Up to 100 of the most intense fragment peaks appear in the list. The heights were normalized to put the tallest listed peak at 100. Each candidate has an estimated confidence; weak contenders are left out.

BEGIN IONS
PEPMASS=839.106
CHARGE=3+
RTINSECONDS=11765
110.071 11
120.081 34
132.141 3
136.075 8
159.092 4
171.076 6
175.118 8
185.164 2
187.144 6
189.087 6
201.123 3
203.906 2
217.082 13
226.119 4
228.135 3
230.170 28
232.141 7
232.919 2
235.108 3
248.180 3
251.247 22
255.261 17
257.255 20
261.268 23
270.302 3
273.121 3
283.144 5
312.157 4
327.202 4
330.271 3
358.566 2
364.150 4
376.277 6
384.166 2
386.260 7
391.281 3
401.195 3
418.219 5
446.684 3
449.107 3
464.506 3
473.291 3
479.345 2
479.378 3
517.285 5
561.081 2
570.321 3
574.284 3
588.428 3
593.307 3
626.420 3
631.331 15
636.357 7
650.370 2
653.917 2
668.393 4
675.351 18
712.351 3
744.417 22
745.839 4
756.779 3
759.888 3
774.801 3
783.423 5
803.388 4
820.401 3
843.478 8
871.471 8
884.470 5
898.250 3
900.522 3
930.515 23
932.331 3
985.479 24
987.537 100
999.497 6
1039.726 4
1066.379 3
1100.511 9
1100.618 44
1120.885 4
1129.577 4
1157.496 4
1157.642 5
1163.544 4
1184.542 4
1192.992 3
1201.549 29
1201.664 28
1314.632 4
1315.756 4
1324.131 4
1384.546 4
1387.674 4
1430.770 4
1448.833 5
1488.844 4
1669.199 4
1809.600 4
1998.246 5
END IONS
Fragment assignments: 120.08 F immonium; 136.08 Y immonium; 159.09 W immonium; 175.12 y1; 189.09 a2; 217.08 b2; 228.14 LN internal; 230.17 tag ion; 232.14 y2; 327.20 VLN internal; 364.15 b3; 401.20 y3-NH3; 418.22 y3; 473.29 K[+229.1629]D internal; 517.29 y4; 631.33 y5; 636.36 YK[+229.1629]D internal; 668.39 FYK[+229.1629] internal; 675.35 K[+229.1629]DSD internal; 744.42 y6; 783.42 DFYK[+229.1629] internal; 843.48 y7; 884.47 b5; 930.52 y8; 987.54 y9; 999.50 b6; 1100.62 y10; 1184.54 b8-NH3; 1201.55 b8; 1201.66 y11; 1314.63 b9
Peptide call: TDFYK[+229.1629]DSDLTLGSVLNVWGR (confidence 0.99)
Calculated monoisotopic mass: 2514.2957 Da
Measured neutral mass: 2514.296 Da
Order not shown by the fragments: T1-D2, Y4-K5, S7-D8

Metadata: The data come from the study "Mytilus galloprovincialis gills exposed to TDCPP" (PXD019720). Material from Mytilus galloprovincialis was analysed. Conditions of this sample: run type: fraction series; material: gills; mixed conditions: control, solvent control (acetone) and TDCPP 10 µg/L at 7 and 28 days; extract: high pH reversed-phase peptide fraction; fraction: fraction 6. The protease used was trypsin. Acquisition was done on LTQ Orbitrap Elite.